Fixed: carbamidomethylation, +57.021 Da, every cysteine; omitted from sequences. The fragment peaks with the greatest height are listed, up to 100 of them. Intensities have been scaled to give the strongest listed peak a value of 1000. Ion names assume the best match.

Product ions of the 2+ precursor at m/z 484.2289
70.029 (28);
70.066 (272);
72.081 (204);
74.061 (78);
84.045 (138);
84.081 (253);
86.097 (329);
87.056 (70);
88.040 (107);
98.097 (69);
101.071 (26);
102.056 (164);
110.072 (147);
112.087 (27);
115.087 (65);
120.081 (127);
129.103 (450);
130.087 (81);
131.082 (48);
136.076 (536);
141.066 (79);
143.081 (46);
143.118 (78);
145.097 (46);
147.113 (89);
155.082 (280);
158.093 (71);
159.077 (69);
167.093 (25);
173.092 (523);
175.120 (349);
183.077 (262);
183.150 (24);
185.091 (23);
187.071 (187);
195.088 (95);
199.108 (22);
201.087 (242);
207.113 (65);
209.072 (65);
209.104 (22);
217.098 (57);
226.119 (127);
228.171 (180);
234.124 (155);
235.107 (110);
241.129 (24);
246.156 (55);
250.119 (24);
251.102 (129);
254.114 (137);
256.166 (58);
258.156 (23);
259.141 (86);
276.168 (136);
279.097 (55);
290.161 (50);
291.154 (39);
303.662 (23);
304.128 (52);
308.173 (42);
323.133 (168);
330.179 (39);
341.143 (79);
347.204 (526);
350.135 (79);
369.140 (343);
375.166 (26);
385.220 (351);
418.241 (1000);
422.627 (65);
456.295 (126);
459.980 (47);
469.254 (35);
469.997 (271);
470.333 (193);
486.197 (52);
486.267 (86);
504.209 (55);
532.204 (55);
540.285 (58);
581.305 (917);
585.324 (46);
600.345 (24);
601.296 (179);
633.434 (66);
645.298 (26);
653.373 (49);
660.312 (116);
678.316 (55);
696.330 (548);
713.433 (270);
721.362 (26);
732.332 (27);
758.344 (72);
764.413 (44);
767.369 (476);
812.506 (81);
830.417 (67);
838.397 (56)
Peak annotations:
| m/z | ion |
|---|---|
| 175.120 | y1 |
| 276.168 | y2 |
| 347.204 | y3 |
| 418.241 | y4 |
| 581.305 | y5 |
| 291.154 | y5^2 |
| 696.330 | y6 |
| 767.369 | y7 |
| 838.397 | y8 |
| 201.087 | b2 |
| 158.093 | y1-NH3 |
| 258.156 | y2-H2O |
| 259.141 | y2-NH3 |
| 330.179 | y3-NH3 |
| 678.316 | y6-H2O |
| 183.077 | b2-H2O |
| 254.114 | b3-H2O |
| 369.140 | b4-H2O |
| 532.204 | b5-H2O |
| 102.056 | a1 |
| 173.092 | a2 |
| 115.087 | int(AA-CO) |
| 143.081 | int(AA) |
| 159.077 | int(AD-CO) |
| 187.071 | int(AD) |
| 207.113 | int(YA-CO) |
| 235.107 | int(YA) |
| 251.102 | int(DY-CO) |
| 279.097 | int(DY) |
| 350.135 | int(ADY) |
| 74.061 | imm T |
| 84.045 | imm E-H2O |
| 88.040 | imm D |
| 112.087 | imm R-NH3 |
| 136.076 | imm Y |
Candidate peptides:
1) EAADYAATR	confident
Chemical formula: C40H62N12O16
Calculated mass: 966.4407 Da
Intensity explained: 54%
Cleavages seen: 8 of 8
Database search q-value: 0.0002
Stretches of unproven order: none

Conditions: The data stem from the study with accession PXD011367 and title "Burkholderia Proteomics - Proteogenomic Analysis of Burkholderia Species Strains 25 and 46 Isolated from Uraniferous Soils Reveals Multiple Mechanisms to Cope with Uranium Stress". The biological material was derived from Burkholderia sp. H5.7(2011). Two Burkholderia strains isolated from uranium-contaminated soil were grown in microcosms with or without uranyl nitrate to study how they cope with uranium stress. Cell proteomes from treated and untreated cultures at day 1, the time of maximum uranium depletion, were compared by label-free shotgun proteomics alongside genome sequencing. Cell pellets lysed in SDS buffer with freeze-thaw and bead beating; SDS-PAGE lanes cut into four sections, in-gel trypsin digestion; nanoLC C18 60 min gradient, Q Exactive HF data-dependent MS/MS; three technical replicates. The sample: strain: SRS-46; genome: SAMN08567954; material: cells; treatment: untreated (no uranium); dose: 0 µM uranium; time: 1 day; medium: 4 M medium with 0.04% yeast extract. The digesting enzyme was trypsin.